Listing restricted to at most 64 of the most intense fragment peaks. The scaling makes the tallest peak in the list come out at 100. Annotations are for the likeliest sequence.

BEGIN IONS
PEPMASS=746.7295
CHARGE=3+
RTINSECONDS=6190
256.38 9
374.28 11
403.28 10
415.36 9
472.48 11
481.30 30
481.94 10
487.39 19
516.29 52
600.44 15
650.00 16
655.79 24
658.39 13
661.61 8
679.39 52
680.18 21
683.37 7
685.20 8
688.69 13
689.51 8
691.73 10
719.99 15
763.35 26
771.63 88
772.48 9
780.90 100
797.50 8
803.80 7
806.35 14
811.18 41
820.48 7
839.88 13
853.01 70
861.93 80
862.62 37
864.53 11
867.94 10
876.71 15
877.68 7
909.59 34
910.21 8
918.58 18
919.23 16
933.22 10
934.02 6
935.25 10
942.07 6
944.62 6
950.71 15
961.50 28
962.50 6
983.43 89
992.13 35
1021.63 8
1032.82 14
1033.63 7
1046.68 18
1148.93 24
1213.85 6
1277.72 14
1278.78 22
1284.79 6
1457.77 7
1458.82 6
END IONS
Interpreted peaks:
| m/z | ion |
|---|---|
| 780.90 | y13++ |
| 771.63 | y13-H2O++ |
| 861.93 | y14++ |
| 853.01 | y14-H2O++ |
| 679.39 | b5+ |
| 516.29 | b4+ |
| 811.18 | b13-H2O++ |
| 992.13 | y16++ |
| 909.59 | y15-H2O++ |
| 481.30 | y8++ |
| 961.50 | y8+ |
| 763.35 | y6+ |
| 487.39 | y4+ |
| 918.58 | y15++ |
| 1046.68 | b17++ |
| 600.44 | y5+ |
| 876.71 | b14++ |
| 1277.72 | b10+ |
| 1032.82 | y17-H2O++ |
| 658.39 | y11-H2O++ |
| 374.28 | y3+ |
| 864.53 | y7+ |
| 403.28 | b3+ |
| 933.22 | b15++ |
| 1457.77 | b12-H2O+ |
| 962.50 | y8+ isotope |
| 944.62 | y8-NH3+ |
| 1458.82 | b12-H2O+ isotope |
Suggested sequence: (fo)-QVFLYPEKDEPTYILNIK (very likely)
Modified residues: formylation on the N-terminus
Chemical formula: C106H160N22O31
Calculated monoisotopic mass: 2237.1620 Da
Precursor error: +2.1 ppm
Explained intensity: 62%
Bond coverage: 11 of 17
Protein match: Apolipoprotein B-100 (APOB, P04114)
Residues: 140-157
Taxon: Homo sapiens
Observed mass: 2237.167 Da

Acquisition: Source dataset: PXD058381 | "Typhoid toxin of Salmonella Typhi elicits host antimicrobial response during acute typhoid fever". In terms of species, the sample is from Homo sapiens. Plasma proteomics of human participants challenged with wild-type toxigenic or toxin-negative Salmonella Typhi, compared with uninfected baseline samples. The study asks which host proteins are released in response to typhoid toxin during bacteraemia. Sample conditions: material: blood plasma, immunodepleted of 14 abundant proteins. The digest was prepared with trypsin. Mass spectrometer LTQ Orbitrap Elite, fragmentation CID. The fragment scans are low resolution (about ±0.5 m/z).